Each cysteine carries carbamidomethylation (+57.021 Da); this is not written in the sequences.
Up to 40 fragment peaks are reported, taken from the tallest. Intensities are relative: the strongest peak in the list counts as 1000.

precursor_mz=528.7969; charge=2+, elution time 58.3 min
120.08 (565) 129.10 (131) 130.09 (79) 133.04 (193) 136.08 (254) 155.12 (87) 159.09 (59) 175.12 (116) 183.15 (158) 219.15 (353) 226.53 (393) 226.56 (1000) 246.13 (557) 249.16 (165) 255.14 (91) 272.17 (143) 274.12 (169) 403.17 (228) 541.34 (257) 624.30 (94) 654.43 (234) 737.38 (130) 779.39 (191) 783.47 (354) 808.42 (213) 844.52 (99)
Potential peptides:
1. CLEIGIVPR, probability 99%
Chemical formula: C46H81N13O13S
Intensity explained: 37%
Measured neutral mass: 1055.579 Da
Stretches of unproven order: C1-L2, G5-V7
Peak assignments: 175.12 is y1, 272.17 is y2, 541.34 is y5, 654.43 is y6, 783.47 is y7, 274.12 is b2, 403.17 is b3, 255.14 is y2-NH3, 133.04 is a1, 246.13 is a2

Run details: The sample material stems from Fomitopsis pinicola. Digestion enzyme: trypsin. The instrument was Orbitrap Exploris 480.